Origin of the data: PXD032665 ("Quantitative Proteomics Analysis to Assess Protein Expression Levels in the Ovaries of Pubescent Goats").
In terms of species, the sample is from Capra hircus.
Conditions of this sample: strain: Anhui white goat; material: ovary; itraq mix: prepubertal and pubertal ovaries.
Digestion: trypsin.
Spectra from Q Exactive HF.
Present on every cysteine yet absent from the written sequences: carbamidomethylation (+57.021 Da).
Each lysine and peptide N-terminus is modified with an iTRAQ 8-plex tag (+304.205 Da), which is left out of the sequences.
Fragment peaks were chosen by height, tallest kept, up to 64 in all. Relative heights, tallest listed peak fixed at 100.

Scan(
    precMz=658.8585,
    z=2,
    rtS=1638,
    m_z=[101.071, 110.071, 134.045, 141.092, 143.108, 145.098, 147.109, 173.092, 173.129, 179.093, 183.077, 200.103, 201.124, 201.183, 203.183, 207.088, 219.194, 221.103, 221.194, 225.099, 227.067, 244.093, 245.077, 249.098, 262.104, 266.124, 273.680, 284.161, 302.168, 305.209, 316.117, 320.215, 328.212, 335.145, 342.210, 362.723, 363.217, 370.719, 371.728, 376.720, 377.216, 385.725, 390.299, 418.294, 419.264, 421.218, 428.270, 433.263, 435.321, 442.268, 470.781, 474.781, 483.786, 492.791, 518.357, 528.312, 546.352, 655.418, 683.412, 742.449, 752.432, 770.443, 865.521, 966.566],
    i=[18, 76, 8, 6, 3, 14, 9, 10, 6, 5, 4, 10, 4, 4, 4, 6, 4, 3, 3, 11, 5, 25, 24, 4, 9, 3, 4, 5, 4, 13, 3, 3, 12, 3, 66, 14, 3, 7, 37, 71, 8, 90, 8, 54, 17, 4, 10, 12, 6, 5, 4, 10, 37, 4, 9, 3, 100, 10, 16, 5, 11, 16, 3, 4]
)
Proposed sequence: IQHSITAQD (near certain, 99%)
Mods: only the fixed ones
Formula: C49[13C]7H93N16[15N]O19
Precursor mass error: -1.1 ppm
Share of listed intensity explained: 74%
Protein: Nuclear transport factor 2 (NUTF2, A0A452G0Y9)
Observed mass: 1315.702 Da
Residues whose order the peaks leave open: none
Fragment matches: 134.045 [y(1)], 262.104 [y(2)], 418.294 [b(1)], 546.352 [b(2)], 683.412 [b(3)], 770.443 [b(4)], 385.725 [b(4)^2+], 442.268 [b(5)^2+], 492.791 [b(6)^2+], 528.312 [b(7)^2+], 244.093 [y(2)-H2O], 245.077 [y(2)-NH3], 316.117 [y(3)-NH3], 752.432 [b(4)-H2O], 376.720 [b(4)-H2O^2+], 377.216 [b(4)-NH3^2+], 865.521 [b(5)-H2O], 433.263 [b(5)-H2O^2+], 966.566 [b(6)-H2O], 483.786 [b(6)-H2O^2+], 390.299 [a(1)], 518.357 [a(2)], 655.418 [a(3)], 742.449 [a(4)], 145.098 [internal TA-CO], 173.092 [internal TA], 173.129 [internal SI-CO], 200.103 [internal AQ], 201.124 [internal SI], 207.088 [internal HS-H2O], 225.099 [internal HS], 266.124 [internal QH], 284.161 [internal SIT-H2O], 302.168 [internal SIT], 101.071 [Q immonium], 110.071 [H immonium], 305.209 [intact tag]